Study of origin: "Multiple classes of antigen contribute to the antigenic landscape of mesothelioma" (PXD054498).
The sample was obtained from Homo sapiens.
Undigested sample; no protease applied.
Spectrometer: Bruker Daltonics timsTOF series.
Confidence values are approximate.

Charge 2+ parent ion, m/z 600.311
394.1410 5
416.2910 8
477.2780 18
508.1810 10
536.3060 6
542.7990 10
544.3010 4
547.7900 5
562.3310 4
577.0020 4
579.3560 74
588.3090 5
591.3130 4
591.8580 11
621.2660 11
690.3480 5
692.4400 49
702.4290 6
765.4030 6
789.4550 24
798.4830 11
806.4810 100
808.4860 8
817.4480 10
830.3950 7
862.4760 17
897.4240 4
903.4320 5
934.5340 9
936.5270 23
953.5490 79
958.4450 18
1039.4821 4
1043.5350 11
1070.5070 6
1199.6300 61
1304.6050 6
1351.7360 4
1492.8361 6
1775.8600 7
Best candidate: DMFNIYIKR
Confidence: 0.99
PTMs: none
Formula: C55H86N14O14S
Calculated mass: 1198.6169 Da
Intensity explained: 71%
Bonds covered: 6 of 8
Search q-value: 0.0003
Protein match: Pre-mRNA-splicing factor SYF1 (XAB2, Q9HCS7)
Peak annotations: y3 416.2910 | y4 579.3560 | y5 692.4400 | y6 806.4810 | y7 953.5490 | y7^2 477.2780 | y8^2 542.7990 | b3 394.1410 | b4 508.1810 | b5 621.2660 | y4-NH3 562.3310 | y6-NH3 789.4550 | y7-NH3 936.5270 | prec 1199.6300